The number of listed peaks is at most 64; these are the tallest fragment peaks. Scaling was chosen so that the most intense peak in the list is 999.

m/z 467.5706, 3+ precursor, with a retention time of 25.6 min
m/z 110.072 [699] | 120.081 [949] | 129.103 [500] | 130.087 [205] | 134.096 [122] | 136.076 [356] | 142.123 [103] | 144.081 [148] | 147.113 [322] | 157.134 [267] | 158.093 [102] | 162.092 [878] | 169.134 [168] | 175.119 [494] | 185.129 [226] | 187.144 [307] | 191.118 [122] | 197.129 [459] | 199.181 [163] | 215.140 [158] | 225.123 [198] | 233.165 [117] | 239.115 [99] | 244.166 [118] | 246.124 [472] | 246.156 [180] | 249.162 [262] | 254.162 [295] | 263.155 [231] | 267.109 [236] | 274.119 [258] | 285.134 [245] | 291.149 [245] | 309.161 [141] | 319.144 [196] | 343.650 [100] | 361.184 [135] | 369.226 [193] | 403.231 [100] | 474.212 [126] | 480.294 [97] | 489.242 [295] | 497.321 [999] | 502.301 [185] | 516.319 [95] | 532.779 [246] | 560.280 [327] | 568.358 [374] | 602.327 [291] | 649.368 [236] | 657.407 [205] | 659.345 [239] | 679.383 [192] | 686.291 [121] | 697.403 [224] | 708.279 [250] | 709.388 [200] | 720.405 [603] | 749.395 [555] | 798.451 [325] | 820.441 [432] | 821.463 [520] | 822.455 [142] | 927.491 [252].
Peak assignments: y1 +K 147.113 | y2 +P 244.166 | y4 +PR 497.321 | y4++ 249.162 | y5 +A 568.358 | y6 +E 697.403 | y7 +T 798.451 | y8 +E 927.491 | y9++ +H 532.779 | b3 +(+42.01)-FFH 474.212 | y1-H2O 129.103 | y1-NH3 130.087 | y4-NH3 480.294 | y6-H2O 679.383 | b2-H2O 319.144 | b5-H2O 686.291 | b5-H2O++ 343.650 | a1 162.092 | a2 309.161 | H immonium 110.072 | F immonium 120.081
Top candidate: (+42.01)-FFHETEAPRPK
Assignment confidence: likely, 80%
Other candidates: none close
Precursor neutral mass: 1399.690 Da

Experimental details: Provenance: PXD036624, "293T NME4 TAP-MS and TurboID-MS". The sample comes from Homo sapiens. The digesting enzyme was trypsin. Note that the data were acquired on Q Exactive HF with HCD fragmentation.